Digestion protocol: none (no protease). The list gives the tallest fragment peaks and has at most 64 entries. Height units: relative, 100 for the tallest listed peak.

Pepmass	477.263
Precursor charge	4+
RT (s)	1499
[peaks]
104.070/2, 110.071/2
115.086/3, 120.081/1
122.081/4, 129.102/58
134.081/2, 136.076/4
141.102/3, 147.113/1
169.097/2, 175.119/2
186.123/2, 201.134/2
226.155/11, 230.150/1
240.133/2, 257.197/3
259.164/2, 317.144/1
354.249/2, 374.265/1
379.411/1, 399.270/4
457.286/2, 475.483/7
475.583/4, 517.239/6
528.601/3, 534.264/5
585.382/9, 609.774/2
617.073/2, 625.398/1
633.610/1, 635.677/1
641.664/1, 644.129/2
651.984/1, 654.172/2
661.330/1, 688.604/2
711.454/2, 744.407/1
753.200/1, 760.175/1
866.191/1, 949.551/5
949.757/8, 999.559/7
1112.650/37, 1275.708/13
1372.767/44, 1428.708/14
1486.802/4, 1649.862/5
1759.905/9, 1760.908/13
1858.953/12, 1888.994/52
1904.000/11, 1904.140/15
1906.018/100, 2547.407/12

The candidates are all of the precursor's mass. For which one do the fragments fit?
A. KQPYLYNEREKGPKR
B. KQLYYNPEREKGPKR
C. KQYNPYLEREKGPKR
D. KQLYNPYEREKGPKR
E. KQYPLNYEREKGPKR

C

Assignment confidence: firm
Peak identities: 1906.02 parent | 1372.77 y11 | 1112.65 y9 | 1275.71 y10 | 1760.91 y14-NH3 | 585.38 y5 | 1759.91 y14-H2O | 999.56 y8 | 517.24 b4-NH3 | 1649.86 y13 | 534.26 b4 | 136.08 imm. Y | 1486.80 y12 | 240.13 b2-NH3 | 457.29 y4 | 175.12 y1 | 120.08 b2-H2O++ | 661.33 b10++